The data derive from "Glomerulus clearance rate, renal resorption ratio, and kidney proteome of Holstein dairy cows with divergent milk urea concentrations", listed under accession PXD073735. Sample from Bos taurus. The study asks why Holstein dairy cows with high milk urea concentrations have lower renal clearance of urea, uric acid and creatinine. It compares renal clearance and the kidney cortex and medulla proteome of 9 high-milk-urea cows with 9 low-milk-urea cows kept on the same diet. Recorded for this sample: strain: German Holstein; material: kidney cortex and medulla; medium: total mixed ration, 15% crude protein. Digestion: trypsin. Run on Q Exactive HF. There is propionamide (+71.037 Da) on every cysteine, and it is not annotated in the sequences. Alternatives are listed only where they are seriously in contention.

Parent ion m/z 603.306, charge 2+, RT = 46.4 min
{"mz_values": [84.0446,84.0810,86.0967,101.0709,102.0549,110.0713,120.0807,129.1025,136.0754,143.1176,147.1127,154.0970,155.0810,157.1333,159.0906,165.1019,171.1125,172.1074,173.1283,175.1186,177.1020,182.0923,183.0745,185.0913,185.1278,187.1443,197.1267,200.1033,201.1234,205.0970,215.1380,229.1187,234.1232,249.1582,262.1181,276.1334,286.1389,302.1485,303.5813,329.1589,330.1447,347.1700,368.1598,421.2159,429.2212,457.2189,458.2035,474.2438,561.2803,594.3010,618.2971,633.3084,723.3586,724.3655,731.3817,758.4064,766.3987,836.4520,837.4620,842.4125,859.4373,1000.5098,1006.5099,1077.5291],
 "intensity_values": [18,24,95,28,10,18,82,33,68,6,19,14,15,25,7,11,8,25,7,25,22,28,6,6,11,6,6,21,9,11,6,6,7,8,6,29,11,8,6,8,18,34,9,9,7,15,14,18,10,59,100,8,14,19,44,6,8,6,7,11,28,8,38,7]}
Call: QM[Oxidation]KALRDGDR, probability 0.95
Modified residues: oxidation on M2
Calculated monoisotopic mass: 1204.5983 Da
Intensity explained: 43%
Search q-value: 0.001
Protein: Thyroid peroxidase (TPO, A0A3Q1M790)
Residues: 658-667
Neutral mass: 1204.597 Da
Marked peaks:
y1: 175.1186
y3: 347.1700
y5: 618.2971
y6: 731.3817
y9: 1077.5291
b7: 859.4373
y3-H2O: 329.1589
y3-NH3: 330.1447
b4-H2O: 457.2189
b4-NH3: 458.2035
b7-NH3: 842.4125
b7-H2O++: 421.2159
a1: 101.0709
parent-H2O++: 594.3010
immonium Q-NH3: 84.0446
immonium K-NH3: 84.0810
immonium L/I: 86.0967